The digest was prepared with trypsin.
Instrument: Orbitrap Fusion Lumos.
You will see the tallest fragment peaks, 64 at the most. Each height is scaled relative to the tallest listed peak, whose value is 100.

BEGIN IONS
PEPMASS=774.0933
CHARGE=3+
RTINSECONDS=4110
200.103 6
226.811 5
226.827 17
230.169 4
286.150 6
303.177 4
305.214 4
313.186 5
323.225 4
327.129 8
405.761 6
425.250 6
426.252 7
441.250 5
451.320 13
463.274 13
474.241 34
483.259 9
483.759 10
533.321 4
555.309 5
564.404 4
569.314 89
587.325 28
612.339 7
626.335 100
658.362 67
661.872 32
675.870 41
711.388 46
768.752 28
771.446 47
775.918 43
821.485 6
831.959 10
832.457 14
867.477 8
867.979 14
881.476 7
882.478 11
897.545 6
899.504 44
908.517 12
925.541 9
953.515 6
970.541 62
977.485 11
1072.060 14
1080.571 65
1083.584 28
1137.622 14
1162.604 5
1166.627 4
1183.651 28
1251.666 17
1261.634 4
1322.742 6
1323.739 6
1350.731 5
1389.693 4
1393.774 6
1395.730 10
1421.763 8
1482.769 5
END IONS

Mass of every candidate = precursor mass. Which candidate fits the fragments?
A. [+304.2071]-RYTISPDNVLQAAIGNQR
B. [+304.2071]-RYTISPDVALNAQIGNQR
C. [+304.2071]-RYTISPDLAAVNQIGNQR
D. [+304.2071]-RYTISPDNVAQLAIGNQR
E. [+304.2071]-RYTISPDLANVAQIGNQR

D fits best.

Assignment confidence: 99%
Explained peaks: 303.177 [y2], 474.241 [y4], 587.325 [y5], 658.362 [y6], 771.446 [y7], 899.504 [y8], 970.541 [y9], 1183.651 [y11], 1395.730 [y13], 1482.769 [y14], 925.541 [b5], 463.274 [b5²⁺], 1137.622 [b7], 569.314 [b7²⁺], 1251.666 [b8], 626.335 [b8²⁺], 1350.731 [b9], 675.870 [b9²⁺], 1421.763 [b10], 711.388 [b10²⁺], 831.959 [b12²⁺], 867.477 [b13²⁺], 286.150 [y2-NH3], 882.478 [y8-NH3], 953.515 [y9-NH3], 1166.627 [y11-NH3], 821.485 [b4-NH3], 908.517 [b5-NH3], 897.545 [a5], 1322.742 [a9], 1393.774 [a10], 200.103 [int(AQ)], 313.186 [int(AQL)], 327.129 [int(PDN)], 305.214 [whole tag], 832.457 [b12²⁺ M+1], 867.979 [b13²⁺ M+1], 1323.739 [a9 M+1]